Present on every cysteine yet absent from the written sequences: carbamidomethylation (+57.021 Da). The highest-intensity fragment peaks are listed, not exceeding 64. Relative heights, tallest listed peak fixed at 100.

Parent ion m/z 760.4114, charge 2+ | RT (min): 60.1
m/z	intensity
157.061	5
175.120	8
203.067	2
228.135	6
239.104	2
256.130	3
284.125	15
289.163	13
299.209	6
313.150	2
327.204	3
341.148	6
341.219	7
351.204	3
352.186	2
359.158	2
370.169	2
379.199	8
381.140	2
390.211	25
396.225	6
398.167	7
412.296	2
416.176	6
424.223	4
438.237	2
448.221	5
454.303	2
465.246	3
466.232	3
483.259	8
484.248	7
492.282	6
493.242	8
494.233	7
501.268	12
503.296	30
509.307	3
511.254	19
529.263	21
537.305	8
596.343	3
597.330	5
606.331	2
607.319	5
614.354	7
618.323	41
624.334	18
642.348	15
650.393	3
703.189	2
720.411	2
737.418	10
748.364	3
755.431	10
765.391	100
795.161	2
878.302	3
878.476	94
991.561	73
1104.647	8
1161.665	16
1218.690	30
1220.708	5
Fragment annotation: y1 +R = 175.12, y2 +N = 289.16, y3 +T = 390.21, y4 +I = 503.30, y5 +D = 618.32, y6 +F = 765.39, y7 +L = 878.48, y8 +L = 991.56, y9 +L = 1104.65, y10 +G = 1161.67, y11 +G = 1218.69, b2 +N(+0.98)S = 203.07, b4 +VG = 359.16, b5 +G = 416.18, b6 +L = 529.26, b7 +L = 642.35, b8 +L = 755.43, y6-17 = 748.36, b3-18 = 284.13, b4-18 = 341.15, b5-18 = 398.17, b6-18 = 511.25, b7-18 = 624.33, b8-18 = 737.42, a6 = 501.27, a7 = 614.35, internal-GGL = 228.14, internal-VGGL = 327.20, internal-GGLL = 341.22
Candidates:
#1 N(+0.98)SVGGLLLFDITNR (prob. 99%)
Mods: deamidation on N1
Calculated mass: 1518.8042 Da
Mass error: +2.7 ppm
Intensity explained: 81%
Cleavages seen: 12 of 13
Organism: Homo sapiens

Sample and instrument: Sample origin: Homo sapiens. Enzyme: trypsin. Tandem mass spectra were obtained by HCD.